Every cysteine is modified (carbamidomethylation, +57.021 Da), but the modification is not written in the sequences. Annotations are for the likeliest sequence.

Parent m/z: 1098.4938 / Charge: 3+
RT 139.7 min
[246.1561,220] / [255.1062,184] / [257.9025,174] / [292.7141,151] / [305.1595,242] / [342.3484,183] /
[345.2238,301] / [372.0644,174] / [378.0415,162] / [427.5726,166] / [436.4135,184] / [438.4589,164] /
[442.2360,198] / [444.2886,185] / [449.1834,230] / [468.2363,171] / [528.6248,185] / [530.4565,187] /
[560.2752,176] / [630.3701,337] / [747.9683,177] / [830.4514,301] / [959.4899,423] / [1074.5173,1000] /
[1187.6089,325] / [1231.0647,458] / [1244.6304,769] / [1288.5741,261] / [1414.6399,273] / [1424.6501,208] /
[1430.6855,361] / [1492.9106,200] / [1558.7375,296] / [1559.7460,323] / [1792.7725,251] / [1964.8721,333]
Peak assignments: 246.1561 = y2 +AR | 345.2238 = y3 +V | 444.2886 = y4 +V | 630.3701 = y5 +W | 830.4514 = y7 +AE | 959.4899 = y8 +E | 1074.5173 = y9 +D | 1187.6089 = y10 +I | 1244.6304 = y11 +G | 1430.6855 = y13 +GE | 1558.7375 = y15 +GA | 1964.8721 = y19 | 1792.7725 = b19 | 1414.6399 = y28-H2O 2+ | 1559.7460 = y15 M+1
Proposed peptide: GGAFDGTLDGPFGHGYGEGAGEGIDEAEWVVAR (probable, 90%)
Calculated mass: 3292.4697 Da
Matched intensity: 57%
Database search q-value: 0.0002
Source protein: EH-domain containing 3 (EHD3, A0A671X5F6)
Location: 427-459
Organism: Sparus aurata
Neutral mass: 3292.460 Da
Residues the ladder does not order: G1-H14, G15-E18, G21-E22, A27-E28, A32-R33

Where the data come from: The biological material was derived from Sparus aurata. The sample was digested using trypsin. Spectra from Q Exactive.